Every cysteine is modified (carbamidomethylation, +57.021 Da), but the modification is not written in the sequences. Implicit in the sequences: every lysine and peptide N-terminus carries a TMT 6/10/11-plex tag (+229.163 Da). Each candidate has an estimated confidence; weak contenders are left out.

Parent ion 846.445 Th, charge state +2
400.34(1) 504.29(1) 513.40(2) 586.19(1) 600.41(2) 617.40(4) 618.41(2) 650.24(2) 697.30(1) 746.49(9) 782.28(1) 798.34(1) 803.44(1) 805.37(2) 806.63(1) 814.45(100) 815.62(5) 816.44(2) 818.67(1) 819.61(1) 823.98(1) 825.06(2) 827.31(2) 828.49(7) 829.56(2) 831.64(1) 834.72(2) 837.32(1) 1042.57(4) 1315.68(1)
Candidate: M(ox)SGEPIQTVESIR
Estimated confidence: fairly confident, 90%
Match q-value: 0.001 | Organism: Homo sapiens | Observed mass: 1690.875 Da | Residues whose order the peaks leave open: M1-E4, P5-R13
Peak annotations:
814.45 → y7-18
815.62 → y7-18 iso1
1042.57 → y9

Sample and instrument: The sample was prepared from Homo sapiens. Sample conditions: fraction: 17. The protease here was trypsin. Fragmentation: CID; instrument: Orbitrap Fusion Lumos. Fragment m/z values are accurate only to about 0.5.